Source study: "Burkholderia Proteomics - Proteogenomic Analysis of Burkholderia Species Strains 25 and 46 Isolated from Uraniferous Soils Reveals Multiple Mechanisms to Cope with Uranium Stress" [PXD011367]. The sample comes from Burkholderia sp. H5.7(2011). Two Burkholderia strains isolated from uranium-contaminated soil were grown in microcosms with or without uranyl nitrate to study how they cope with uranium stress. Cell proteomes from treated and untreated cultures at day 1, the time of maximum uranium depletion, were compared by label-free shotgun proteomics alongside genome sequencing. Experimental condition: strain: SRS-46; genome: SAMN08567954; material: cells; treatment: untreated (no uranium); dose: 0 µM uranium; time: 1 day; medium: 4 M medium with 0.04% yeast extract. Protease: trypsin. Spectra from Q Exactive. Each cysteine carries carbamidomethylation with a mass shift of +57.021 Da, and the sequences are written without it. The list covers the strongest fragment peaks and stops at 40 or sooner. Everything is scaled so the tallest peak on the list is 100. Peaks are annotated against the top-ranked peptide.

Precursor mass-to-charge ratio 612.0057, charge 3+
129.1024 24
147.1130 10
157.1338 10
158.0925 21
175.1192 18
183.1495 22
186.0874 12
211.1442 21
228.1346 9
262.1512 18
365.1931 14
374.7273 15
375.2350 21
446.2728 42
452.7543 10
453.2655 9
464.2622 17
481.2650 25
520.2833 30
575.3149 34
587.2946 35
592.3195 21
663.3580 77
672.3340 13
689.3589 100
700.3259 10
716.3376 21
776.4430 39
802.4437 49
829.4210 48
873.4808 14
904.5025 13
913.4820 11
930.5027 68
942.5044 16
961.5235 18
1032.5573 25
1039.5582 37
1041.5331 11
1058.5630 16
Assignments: 158.0925 is y1-NH3; 175.1192 is y1; 228.1346 is b3; 262.1512 is y2; 365.1931 is b4; 375.2350 is y3; 446.2728 is y4; 452.7543 is b9^2; 464.2622 is b5; 481.2650 is b10^2; 575.3149 is y5; 592.3195 is b6; 663.3580 is b7; 672.3340 is y6-NH3; 689.3589 is y6; 776.4430 is b8; 802.4437 is y7; 873.4808 is y8; 904.5025 is b9; 913.4820 is y9-NH3; 930.5027 is y9; 961.5235 is b10; 1032.5573 is b11; 1041.5331 is y10-NH3; 1058.5630 is y10
Potential peptides:
1) AGVHVQALQGALNEAISR (99%)
Modified residues: none; Monoisotopic mass: 1832.9857 Da; Precursor error: +5.2 ppm; Explained intensity: 69%; Backbone bonds with an ion: 15 of 17; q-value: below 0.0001; Measured neutral mass: 1832.995 Da; Order not fixed by the main ion series: A1-V3
Looks chimeric with: NAPLLEPWER (2+, m/z 612.82): 186.0874 is b2; 587.2946 is y4; 716.3376 is y5; 829.4210 is y6; 942.5044 is y7; 1039.5582 is y8